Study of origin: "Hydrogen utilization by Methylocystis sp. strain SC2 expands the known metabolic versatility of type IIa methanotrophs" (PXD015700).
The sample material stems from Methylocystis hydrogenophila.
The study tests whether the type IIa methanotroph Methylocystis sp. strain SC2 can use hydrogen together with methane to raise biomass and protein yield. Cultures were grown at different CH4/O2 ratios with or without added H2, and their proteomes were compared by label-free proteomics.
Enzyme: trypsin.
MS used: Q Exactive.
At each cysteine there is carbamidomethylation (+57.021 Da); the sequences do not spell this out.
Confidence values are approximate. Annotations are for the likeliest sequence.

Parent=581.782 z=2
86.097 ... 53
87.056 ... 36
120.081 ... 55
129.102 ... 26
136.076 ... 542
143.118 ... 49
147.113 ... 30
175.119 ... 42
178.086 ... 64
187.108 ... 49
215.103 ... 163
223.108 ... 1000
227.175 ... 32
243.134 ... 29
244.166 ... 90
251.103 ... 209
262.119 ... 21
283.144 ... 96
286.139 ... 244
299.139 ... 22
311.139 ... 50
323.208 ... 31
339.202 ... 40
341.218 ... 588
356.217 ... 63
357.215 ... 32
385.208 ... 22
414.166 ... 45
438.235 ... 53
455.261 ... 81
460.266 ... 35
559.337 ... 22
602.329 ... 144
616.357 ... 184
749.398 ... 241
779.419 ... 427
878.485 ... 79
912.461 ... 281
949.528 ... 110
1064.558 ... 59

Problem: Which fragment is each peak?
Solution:
ion	m/z
a2	223.108
y3	341.218
imm Y	136.076
y7	912.461
y6	749.398
b2	251.103
y5	602.329
int. YF-28	283.144
y2	244.166
y4	455.261
imm F	120.081
y4-17	438.235
int. YF	311.139
b3	414.166
imm N	87.056
y3-18	323.208
y1	147.113
y1-18	129.102
int. FN	262.119

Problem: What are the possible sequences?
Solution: SYYFFNPPK, 0.99

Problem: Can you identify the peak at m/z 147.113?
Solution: The signal at m/z 147.113 corresponds to y1, namely the last residue (K), charge 1+.

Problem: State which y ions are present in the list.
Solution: y1, y2, y3, y4, y5, y6 and y7.

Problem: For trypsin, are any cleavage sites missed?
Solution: None.